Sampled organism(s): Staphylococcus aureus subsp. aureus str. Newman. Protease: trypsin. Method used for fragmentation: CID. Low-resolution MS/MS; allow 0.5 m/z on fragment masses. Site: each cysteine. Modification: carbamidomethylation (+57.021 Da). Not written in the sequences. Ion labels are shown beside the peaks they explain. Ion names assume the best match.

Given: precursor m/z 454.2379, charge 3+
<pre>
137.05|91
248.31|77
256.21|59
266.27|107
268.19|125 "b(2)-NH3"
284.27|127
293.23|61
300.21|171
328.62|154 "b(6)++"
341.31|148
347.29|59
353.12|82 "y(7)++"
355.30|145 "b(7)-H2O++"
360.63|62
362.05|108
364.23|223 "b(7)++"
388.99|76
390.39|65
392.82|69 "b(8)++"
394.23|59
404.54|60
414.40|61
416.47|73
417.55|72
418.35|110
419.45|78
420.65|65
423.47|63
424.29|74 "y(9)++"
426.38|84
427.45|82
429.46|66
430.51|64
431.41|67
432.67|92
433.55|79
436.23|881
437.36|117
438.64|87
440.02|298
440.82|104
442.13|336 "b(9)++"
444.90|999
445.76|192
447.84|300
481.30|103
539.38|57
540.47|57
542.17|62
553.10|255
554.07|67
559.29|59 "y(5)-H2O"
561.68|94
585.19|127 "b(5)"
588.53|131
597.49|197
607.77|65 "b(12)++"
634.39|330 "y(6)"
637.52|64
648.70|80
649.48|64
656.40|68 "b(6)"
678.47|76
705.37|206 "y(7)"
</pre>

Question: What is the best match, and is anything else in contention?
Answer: RQTQAAAGVEAMK
How sure: confident
Could also be: none close

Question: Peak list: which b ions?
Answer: b5, b6, b7, b8, b9 and b12.